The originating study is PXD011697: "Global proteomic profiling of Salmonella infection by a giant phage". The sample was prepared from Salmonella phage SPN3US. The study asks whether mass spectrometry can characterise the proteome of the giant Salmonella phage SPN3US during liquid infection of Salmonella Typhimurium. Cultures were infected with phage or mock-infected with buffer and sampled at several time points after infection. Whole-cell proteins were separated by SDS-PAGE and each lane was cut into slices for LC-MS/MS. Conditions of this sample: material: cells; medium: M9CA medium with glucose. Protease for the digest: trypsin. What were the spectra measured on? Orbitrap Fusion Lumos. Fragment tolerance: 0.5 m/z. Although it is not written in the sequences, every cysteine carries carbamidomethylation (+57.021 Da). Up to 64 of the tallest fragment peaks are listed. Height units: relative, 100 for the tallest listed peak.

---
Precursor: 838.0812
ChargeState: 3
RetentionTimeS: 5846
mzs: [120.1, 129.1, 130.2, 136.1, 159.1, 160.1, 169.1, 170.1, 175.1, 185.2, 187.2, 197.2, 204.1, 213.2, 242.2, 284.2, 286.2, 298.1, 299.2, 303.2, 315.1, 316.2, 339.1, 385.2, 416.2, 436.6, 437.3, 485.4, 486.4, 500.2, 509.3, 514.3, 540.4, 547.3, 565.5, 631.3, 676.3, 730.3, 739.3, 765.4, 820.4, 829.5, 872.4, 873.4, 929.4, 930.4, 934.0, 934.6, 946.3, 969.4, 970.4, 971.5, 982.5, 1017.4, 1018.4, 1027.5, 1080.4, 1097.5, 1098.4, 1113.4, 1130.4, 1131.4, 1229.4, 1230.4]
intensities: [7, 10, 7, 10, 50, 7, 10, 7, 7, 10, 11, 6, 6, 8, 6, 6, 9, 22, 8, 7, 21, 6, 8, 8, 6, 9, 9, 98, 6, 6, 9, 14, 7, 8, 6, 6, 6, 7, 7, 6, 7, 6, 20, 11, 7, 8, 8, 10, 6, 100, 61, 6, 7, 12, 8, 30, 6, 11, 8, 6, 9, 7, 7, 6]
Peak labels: y9 at 969.4, y9^2+ at 485.4, y9 13C at 970.4, immonium W at 159.1, y8 at 872.4, b10 at 1017.4, y10 at 1097.5, y8 13C at 873.4, immonium Y at 136.1, a2 at 129.1, b11 at 1130.4, b10^2+ at 509.3, y8^2+ at 436.6, y5 at 547.3, y6^2+ at 339.1, y10 13C at 1098.4, b10 13C at 1018.4, b11 13C at 1131.4, y13-18^2+ at 739.3, y1 at 175.1, y3 at 303.2, b12 at 1229.4, y6 at 676.3, y4 at 416.2, b9 at 946.3, b11-17 at 1113.4, b5 at 500.2, b12 13C at 1230.4, y10-17 at 1080.4
Call: VGDNNPADYALVWQPPVEMLAGR (99%)
Mods: none
Molecular formula: C112H170N30O34S
Calculated mass: 2511.2216 Da
Mass error: +0.1 ppm
Share of listed intensity explained: 62%
Cleavages seen: 13 of 22
Neutral mass: 2511.222 Da
Residues the ladder does not order: V1-N5, P6-Y9, P16-V17, A21-G22